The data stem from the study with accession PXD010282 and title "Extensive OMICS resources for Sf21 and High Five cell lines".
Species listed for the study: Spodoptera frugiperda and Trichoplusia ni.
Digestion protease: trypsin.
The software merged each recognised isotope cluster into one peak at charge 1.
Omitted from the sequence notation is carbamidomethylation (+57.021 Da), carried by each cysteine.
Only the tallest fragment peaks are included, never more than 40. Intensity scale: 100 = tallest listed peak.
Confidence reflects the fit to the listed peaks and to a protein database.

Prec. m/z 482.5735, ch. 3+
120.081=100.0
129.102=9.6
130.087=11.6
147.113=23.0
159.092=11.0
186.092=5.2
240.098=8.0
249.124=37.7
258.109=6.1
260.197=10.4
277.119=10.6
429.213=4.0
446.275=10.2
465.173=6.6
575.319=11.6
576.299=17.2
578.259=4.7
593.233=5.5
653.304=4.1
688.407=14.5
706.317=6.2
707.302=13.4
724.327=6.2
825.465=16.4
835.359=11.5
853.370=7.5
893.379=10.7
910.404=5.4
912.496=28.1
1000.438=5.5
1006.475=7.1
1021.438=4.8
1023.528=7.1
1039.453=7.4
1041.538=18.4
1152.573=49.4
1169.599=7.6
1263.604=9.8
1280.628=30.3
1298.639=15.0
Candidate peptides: {"FEQESHIEWIK": "very high"}
Intensity explained: 80%
Bond coverage: 10 of 10
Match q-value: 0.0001
Protein: Endoplasmic reticulum lectin 1 (LOC113497153, A0A7E5VVJ3)
Position in protein: 390-400
Protein's organism: Trichoplusia ni
Measured neutral mass: 1444.699 Da
Residues the ladder does not order: none
Assigned peaks: 120.081 -> immonium F; 1152.573 -> y9-NH3; 249.124 -> a2; 1280.628 -> y10-H2O; 912.496 -> y7; 147.113 -> y1; 1041.538 -> y8; 576.299 -> y9-H2O++; 825.465 -> y6; 1298.639 -> y10; 688.407 -> y5; 575.319 -> y4; 130.087 -> y1-NH3; 159.092 -> immonium W; 277.119 -> b2; 260.197 -> y2; 446.275 -> y3; 129.102 -> y1-H2O; 240.098 -> int(EQ-H2O); 1169.599 -> y9; 1023.528 -> y8-H2O; 258.109 -> int(EQ); 1000.438 -> b8; 429.213 -> int(IEW)